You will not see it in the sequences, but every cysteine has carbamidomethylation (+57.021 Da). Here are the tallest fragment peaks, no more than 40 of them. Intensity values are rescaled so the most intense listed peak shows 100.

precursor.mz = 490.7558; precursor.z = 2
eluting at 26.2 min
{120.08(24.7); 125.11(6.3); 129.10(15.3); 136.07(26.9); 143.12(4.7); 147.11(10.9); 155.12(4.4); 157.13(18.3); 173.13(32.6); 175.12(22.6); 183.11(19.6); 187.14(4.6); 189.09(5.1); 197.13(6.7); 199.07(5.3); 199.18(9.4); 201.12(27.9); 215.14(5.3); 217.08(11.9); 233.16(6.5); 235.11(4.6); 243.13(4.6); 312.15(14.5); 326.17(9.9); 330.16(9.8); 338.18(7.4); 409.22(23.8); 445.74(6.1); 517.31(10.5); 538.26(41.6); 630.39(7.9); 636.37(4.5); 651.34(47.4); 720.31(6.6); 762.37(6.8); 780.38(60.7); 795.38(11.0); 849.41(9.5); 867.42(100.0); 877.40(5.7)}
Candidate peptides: {"LSELEAYR": "confident"}
Chemical formula: C43H69N11O15
Calculated monoisotopic mass: 979.4975 Da
Precursor error: -0.4 ppm
Share of listed intensity explained: 74%
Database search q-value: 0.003
What each peak is: 867.42 = y7, 780.38 = y6, 651.34 = y5, 538.26 = y4, 173.13 = a2, 201.12 = b2, 136.07 = imm. Y, 409.22 = y3, 175.12 = y1, 183.11 = b2-H2O, 312.15 = b3-H2O, 217.08 = internal SE, 330.16 = b3, 849.41 = y7-H2O, 338.18 = y2, 762.37 = y6-H2O, 215.14 = internal EL-CO, 199.07 = internal SE-H2O, 189.09 = internal SE-CO, 235.11 = internal AY, 243.13 = internal EL

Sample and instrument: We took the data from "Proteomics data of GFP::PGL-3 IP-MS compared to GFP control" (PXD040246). The biological material was derived from Caenorhabditis elegans. Experimental condition: material: embryos; treatment: heat stress (26 °C); extract: GFP-Trap immunoprecipitation. The digest was prepared with trypsin. These are HCD spectra acquired on Orbitrap Exploris 480.